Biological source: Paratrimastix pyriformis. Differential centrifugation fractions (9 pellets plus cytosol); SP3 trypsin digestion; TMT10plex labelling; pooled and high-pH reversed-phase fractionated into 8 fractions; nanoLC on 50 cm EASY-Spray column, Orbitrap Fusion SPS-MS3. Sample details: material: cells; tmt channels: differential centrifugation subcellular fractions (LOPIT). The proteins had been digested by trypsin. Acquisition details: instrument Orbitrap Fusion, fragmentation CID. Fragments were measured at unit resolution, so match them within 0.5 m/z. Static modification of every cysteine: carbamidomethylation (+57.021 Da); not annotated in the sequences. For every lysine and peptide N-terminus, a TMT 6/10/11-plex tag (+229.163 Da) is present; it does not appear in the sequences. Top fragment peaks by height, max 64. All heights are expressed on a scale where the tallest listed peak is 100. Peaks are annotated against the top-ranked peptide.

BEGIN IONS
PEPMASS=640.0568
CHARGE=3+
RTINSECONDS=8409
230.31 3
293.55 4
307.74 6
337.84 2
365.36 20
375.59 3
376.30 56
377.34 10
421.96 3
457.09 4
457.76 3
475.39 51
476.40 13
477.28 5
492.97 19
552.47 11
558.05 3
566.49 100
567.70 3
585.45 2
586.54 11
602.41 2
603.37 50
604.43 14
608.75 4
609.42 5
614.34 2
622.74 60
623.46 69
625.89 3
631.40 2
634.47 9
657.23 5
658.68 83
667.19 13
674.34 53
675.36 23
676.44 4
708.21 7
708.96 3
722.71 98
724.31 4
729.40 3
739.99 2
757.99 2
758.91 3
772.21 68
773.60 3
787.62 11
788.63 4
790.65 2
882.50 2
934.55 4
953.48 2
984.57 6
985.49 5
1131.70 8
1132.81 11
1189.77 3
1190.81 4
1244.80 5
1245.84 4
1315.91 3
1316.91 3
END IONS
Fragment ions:
  376.30 y1 +K
  475.39 y2 +V
  603.37 y3 +Q
  674.34 y4 +A
  337.84 y4^2+
  787.62 y5 +I
  934.55 y6 +F
  1189.77 y9 +IAA
  307.74 b3^2+ +LRD
  729.40 b4 +D
  365.36 b4^2+
  421.96 b5^2+ +I
  984.57 b7 +AA
  492.97 b7^2+
  1131.70 b8 +F
  566.49 b8^2+
  1244.80 b9 +I
  622.74 b9^2+
  1315.91 b10 +A
  658.68 b10^2+
  722.71 b11^2+ +Q
  772.21 b12^2+ +V
  585.45 y3-H2O
  634.47 p-H2O^3+
  377.34 y1 isotope
  476.40 y2 isotope
  604.43 y3 isotope
  675.36 y4 isotope
  1245.84 b9 isotope
  1316.91 b10 isotope
Call: LRDDIAAFIAQVK (prob. 0.99)
Formula: C82[13C]8H150N20[15N]2O23
Mass error: +1.7 ppm
Intensity explained: 79%
Bonds covered: 9 of 12
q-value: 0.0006
Protein: Cobalamin synthesis protein P47K (PAPYR_6463, A0ABQ8UME8)
Residues: 990-1002
Species: Paratrimastix pyriformis
Observed mass: 1917.149 Da
Order taken from the database: L1-D3